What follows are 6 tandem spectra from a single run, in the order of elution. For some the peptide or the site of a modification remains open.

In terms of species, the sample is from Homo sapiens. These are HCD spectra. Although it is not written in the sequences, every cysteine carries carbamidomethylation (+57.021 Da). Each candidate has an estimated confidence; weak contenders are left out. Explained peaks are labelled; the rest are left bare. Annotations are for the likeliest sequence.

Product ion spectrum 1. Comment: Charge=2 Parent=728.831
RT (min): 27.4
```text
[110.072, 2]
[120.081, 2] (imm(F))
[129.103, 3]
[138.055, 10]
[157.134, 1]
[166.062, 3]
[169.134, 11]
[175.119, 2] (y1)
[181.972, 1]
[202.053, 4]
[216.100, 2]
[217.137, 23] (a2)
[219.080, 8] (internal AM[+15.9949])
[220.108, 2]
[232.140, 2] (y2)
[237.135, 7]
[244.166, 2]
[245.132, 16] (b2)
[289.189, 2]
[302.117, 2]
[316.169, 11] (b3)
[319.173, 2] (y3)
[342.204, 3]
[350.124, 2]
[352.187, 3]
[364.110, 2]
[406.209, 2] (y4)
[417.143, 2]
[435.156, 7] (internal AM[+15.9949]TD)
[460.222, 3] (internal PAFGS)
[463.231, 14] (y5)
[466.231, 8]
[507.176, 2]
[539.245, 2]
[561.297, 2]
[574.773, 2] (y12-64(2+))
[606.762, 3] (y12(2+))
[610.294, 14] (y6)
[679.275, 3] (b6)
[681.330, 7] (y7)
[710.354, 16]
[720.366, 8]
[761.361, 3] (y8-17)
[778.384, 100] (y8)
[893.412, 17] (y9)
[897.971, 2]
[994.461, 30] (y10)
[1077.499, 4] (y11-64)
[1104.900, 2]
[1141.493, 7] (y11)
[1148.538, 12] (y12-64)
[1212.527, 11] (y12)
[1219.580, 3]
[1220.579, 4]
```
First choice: IMAM[+15.9949]TDPAFGSSGR
How sure: 99%
Elemental formula: C60H97N17O21S2
Order taken from the database: I1-M2

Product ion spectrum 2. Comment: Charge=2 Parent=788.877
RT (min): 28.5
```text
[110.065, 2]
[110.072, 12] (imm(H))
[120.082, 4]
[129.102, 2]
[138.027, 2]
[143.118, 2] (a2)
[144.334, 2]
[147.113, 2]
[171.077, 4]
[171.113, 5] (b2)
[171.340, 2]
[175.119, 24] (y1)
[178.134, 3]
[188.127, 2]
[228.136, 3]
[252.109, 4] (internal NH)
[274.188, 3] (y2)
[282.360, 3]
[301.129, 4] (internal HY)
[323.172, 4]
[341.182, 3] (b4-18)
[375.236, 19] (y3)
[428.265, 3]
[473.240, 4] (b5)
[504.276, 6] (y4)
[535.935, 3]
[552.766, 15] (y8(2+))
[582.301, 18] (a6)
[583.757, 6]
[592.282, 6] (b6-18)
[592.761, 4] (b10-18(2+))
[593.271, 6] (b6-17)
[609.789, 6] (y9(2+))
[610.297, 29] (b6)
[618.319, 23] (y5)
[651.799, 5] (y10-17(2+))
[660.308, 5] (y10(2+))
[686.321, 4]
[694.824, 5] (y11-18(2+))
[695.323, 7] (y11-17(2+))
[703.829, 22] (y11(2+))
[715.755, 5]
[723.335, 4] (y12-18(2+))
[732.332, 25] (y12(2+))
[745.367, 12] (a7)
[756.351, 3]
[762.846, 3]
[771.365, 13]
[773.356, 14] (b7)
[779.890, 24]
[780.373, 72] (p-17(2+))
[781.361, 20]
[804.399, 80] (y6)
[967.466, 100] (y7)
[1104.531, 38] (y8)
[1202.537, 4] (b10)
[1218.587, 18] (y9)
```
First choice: LGSTNHYWNETVR
How sure: 99%
Elemental formula: C69H101N21O22
Order taken from the database: none

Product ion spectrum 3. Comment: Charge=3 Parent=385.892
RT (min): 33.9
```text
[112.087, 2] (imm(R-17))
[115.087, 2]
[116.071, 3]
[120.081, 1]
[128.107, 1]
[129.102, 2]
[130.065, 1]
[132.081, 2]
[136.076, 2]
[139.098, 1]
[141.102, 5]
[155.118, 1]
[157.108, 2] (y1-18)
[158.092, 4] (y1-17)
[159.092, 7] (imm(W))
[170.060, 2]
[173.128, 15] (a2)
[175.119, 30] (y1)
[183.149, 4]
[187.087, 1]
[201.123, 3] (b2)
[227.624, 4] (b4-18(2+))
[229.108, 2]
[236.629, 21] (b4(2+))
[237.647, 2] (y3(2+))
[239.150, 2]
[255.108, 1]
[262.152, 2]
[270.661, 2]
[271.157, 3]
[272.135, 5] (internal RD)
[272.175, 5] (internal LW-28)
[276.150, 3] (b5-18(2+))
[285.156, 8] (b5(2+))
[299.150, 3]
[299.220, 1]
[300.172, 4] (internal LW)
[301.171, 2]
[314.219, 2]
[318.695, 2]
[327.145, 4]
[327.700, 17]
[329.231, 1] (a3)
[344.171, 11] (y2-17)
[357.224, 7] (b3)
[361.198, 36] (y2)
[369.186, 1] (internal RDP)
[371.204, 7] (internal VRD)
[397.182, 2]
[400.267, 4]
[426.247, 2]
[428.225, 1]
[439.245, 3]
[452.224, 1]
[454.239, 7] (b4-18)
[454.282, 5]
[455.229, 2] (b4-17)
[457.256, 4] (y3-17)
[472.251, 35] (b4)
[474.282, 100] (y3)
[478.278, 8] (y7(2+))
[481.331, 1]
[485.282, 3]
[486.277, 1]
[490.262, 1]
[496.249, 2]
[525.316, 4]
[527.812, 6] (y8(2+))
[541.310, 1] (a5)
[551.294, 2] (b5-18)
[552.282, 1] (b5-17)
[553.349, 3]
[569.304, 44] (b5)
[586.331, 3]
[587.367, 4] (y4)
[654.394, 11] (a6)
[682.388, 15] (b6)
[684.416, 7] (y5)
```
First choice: TVRDPILWR
How sure: 99%
Elemental formula: C53H86N16O13
Order taken from the database: none

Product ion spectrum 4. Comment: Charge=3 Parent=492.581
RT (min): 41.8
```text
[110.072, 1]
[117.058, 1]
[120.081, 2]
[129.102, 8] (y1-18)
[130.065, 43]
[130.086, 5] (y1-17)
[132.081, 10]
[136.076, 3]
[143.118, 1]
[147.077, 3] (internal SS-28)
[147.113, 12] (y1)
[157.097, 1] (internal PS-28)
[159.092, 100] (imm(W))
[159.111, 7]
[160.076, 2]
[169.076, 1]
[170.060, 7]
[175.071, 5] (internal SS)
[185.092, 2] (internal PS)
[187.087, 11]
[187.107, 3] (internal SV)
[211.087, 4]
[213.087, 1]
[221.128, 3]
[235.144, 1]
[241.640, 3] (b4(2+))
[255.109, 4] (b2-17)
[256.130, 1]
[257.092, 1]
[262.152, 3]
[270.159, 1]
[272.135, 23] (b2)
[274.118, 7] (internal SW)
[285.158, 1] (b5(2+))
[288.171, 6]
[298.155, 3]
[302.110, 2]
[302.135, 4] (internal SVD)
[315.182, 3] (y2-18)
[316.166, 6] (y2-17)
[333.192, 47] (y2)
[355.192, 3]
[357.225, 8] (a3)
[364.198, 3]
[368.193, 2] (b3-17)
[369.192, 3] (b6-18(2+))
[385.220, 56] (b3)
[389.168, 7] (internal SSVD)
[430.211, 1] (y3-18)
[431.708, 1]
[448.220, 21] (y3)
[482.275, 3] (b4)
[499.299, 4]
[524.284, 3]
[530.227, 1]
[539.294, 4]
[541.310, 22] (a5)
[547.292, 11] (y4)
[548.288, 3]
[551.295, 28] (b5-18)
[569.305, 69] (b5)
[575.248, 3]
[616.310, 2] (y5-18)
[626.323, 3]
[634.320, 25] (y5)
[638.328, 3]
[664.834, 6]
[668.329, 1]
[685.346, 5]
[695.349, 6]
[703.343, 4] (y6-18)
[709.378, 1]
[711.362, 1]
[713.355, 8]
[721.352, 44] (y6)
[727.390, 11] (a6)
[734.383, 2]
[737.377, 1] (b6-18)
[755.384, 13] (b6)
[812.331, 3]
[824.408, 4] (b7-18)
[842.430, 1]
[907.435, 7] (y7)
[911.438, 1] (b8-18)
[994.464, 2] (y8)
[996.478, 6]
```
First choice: RDLPSWSSVDWK
How sure: 99%
Elemental formula: C67H98N18O20
Order taken from the database: R1-D2

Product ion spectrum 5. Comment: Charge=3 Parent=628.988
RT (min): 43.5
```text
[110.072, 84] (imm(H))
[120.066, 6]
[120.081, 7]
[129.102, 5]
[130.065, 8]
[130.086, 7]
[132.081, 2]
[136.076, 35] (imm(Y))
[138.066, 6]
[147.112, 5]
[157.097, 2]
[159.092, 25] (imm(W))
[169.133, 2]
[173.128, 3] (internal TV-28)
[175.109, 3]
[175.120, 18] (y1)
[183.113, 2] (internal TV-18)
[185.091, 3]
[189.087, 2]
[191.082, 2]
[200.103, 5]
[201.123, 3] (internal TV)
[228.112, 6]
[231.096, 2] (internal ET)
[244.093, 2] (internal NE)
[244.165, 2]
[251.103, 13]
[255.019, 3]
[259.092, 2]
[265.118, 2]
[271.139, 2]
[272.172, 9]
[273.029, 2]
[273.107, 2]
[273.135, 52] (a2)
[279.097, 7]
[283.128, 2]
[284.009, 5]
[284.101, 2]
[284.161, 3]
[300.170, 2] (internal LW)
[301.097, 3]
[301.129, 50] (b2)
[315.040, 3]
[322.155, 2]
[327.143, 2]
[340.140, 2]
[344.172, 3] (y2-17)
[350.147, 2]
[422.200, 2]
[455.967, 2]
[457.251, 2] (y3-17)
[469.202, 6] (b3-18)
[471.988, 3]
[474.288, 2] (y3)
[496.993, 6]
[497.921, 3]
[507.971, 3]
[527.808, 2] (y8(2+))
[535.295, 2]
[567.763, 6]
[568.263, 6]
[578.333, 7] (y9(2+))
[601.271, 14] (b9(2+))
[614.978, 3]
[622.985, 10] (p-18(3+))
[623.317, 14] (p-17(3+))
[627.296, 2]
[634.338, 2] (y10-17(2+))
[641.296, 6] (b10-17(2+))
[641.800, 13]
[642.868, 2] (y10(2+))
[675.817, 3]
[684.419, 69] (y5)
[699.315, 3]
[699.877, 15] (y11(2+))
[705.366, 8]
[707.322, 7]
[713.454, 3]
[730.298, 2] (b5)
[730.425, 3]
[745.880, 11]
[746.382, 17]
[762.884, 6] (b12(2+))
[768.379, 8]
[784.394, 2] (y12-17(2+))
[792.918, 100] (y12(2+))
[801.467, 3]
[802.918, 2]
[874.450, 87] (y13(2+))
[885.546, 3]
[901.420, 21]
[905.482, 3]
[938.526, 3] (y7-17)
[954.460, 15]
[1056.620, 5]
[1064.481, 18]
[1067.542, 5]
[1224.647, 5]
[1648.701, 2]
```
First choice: HYWNETVRDPILWR
How sure: 99%
Elemental formula: C88H125N25O22
Order taken from the database: V7-D9, P10-I11

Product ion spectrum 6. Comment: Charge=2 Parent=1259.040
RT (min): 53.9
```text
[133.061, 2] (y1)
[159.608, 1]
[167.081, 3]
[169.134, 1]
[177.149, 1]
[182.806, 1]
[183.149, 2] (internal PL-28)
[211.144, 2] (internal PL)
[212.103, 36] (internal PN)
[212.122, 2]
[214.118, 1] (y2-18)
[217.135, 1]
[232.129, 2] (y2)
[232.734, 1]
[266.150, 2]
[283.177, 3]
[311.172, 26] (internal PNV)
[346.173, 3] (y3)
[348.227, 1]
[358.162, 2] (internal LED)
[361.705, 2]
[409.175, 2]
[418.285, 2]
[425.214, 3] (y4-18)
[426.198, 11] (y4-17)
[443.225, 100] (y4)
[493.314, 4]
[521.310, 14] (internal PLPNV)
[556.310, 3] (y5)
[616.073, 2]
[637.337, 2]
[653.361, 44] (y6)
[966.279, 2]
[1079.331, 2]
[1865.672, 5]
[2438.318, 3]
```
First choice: TM[+15.9949]LEDLGMDDEGDDDPVPLPNVN
How sure: 45%
Alternatives: TMLEDLGM[+15.9949]DDEGDDDPVPLPNVN (45%)
Too few site-determining ions to place the modification firmly.